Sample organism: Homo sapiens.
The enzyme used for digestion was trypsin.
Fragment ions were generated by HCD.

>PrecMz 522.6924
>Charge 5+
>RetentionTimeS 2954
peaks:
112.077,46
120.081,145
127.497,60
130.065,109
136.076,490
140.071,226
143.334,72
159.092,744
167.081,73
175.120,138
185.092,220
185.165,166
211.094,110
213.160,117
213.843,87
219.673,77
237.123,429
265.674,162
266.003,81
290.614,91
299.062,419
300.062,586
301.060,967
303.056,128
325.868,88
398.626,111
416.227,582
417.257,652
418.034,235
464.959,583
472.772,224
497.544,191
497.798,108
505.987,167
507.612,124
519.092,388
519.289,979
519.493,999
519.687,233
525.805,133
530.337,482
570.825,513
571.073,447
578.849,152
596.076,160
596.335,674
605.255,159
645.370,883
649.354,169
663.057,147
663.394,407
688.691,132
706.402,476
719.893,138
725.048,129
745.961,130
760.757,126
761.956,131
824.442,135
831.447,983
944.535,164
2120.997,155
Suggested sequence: QTTYEFAKRQSILVLWDINKR - 90%
Modified residues: none | Elemental formula: C119H189N33O33 | Theoretical neutral mass: 2608.4126 Da | Error: +5.0 ppm | Explained intensity: 48% | Residues whose order the peaks leave open: Q1-E5, F6-I12, L13-V14, N19-K20
Assigned peaks:
175.12  y1
417.26  y3
530.34  y4
265.67  y4(2+)
645.37  y5
831.45  y6
416.23  y6(2+)
944.54  y7
472.77  y7(2+)
578.85  y9(2+)
663.06  y16(3+)
605.26  b5-H2O
824.44  b14-H2O(2+)
519.09  precursor-H2O(5+)
519.29  precursor-NH3(5+)
185.17  LV-CO internal
213.16  LV internal
120.08  Imm-F
136.08  Imm-Y
159.09  Imm-W
519.49  precursor-NH3(5+) iso1